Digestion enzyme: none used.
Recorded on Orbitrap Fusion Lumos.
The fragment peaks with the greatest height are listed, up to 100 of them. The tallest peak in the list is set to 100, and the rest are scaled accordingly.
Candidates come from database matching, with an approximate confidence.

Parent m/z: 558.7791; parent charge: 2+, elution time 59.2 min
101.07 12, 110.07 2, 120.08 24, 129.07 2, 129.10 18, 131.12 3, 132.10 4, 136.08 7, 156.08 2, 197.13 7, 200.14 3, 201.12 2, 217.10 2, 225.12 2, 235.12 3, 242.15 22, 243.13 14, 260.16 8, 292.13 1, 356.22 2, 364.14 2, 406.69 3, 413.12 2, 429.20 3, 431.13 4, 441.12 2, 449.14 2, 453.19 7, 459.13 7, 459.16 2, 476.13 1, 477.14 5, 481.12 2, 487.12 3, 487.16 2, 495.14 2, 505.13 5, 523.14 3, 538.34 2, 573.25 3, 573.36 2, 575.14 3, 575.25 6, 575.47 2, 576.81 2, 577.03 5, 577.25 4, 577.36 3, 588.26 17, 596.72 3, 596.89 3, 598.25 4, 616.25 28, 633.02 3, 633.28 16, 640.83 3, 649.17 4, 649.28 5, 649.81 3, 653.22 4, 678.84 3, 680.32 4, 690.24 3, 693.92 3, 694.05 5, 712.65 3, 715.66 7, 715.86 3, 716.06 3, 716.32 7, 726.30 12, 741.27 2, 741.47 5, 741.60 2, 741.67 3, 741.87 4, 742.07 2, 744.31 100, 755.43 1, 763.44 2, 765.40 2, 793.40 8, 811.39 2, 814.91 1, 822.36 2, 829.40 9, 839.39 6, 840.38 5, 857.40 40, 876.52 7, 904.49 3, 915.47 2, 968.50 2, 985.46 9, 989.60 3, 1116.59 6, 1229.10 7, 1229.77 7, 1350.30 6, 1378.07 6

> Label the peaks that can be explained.
132.10 (y1), 260.16 (y2), 235.12 (b2), 453.19 (b4), 616.25 (b5), 744.31 (b6), 857.40 (b7), 429.20 (b7++), 985.46 (b8), 242.15 (y2-H2O), 243.13 (y2-NH3), 356.22 (y3-NH3), 364.14 (b3-H2O), 598.25 (b5-H2O), 680.32 (b6-CH4SO), 726.30 (b6-H2O), 793.40 (b7-CH4SO), 839.39 (b7-H2O), 840.38 (b7-NH3), 588.26 (a5), 716.32 (a6), 829.40 (a7), 292.13 (internal YQ), 101.07 (Q immonium), 110.07 (H immonium), 136.08 (Y immonium)

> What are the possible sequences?
HPM[Oxidation]AYQLQL
Confidence in the match: 99%

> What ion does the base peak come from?
m/z 744.31 is labelled b6, which refers to the first 6 residues (HPMAYQ), charge 1+.

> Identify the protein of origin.
Casein kinase II subunit beta (CSNK2B, P67870), residues 193 to 201.